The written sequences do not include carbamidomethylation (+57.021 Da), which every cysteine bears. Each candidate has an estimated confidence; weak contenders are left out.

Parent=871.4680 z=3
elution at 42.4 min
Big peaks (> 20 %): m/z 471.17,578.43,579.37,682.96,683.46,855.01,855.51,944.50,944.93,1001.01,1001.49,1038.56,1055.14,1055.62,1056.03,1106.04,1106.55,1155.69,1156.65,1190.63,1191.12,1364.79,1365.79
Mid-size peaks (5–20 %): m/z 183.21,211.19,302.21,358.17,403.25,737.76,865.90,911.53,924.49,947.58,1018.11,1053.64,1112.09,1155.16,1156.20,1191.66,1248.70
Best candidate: AGVDHVFGPGTPLPTIIDHINTGVGK
Estimated confidence: probable
Modifications: none | Chemical formula: C118H186N32O35 | Precursor error: +2.4 ppm | Intensity explained: 33% | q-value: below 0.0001 | Protein: Cobalamin B12-binding domain protein (Nmar_0958, A9A2E3) | Taxon: Nitrosopumilus maritimus | Stretches of unproven order: A1-F7, G8-P9, G10-T11, P12-L13, P14-I16, D18-G23, V24-K26
Fragment ions: [(1155.69, "b_23(2+)"), (944.50, "y_19(2+)"), (471.17, "y_9(2+)"), (1364.79, "y_13"), (682.96, "y_13(2+)"), (1365.79, "y_13 13C"), (578.43, "y_17(3+)"), (1038.56, "b_11"), (1248.70, "b_13"), (865.90, "precursor-H2O(3+)"), (1053.64, "y_10")]

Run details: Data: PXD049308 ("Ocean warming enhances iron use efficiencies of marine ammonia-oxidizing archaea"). The sample was obtained from Nitrosopumilus maritimus SCM1. Experimental condition: strain: SCM1; material: whole cells; medium: trace metal clean medium with 1 mM ammonia. Digestion was done with trypsin. Mass spectrometer used: Orbitrap Fusion. Fragment tolerance: 0.5 m/z.